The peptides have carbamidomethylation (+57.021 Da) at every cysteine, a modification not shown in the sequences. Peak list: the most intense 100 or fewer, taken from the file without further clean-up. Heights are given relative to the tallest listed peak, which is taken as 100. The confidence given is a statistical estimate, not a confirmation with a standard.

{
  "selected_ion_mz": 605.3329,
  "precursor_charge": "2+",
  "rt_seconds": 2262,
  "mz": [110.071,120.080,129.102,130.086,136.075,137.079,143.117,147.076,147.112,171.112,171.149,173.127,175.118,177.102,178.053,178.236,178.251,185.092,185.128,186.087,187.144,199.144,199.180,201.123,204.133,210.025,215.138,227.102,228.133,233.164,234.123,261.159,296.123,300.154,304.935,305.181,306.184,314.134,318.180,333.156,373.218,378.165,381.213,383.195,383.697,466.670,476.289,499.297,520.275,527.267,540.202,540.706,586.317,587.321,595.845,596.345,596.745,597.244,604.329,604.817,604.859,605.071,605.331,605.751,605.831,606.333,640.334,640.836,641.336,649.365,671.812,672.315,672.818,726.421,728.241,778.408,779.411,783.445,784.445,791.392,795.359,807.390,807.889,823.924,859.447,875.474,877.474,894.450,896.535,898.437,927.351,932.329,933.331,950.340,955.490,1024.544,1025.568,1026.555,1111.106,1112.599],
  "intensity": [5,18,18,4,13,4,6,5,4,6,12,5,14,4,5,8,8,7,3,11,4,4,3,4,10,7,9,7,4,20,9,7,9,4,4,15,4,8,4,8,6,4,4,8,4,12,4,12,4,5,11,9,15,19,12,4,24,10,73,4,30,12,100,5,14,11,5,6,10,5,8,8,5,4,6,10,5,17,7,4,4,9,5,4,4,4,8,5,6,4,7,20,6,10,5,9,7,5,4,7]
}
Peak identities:
175.12 → y1 +R
499.30 → y4 +PNL
726.42 → y6 +NL
783.45 → y7 +G
896.54 → y8 +I
1025.57 → y9 +E
1112.60 → y10 +S
185.09 → b2 +PS
314.13 → b3 +E
296.12 → b3-18
791.39 → b8-17
605.33 → parent^2
605.83 → parent^2 13C
606.33 → parent^2 13C2
784.45 → y7 13C
Best hit: PSEIGNLPNLR (90%)
PTMs: none | Calculated monoisotopic mass: 1208.6513 Da | Precursor error: -0.1 ppm | Precursor neutral mass: 1208.651 Da

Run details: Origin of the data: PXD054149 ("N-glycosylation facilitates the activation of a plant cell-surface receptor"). Sample: Arabidopsis thaliana. Sample conditions: material: seedlings, MIK2-HA gel band; genotype: 35S::MIK2-HA overexpression; time: 2 weeks; medium: 1/2 MS plates; extract: anti-HA immunoprecipitation, in-gel trypsin digest. Digestion was done with trypsin. Fragmentation was carried out by HCD, with Orbitrap Fusion Lumos as the instrument.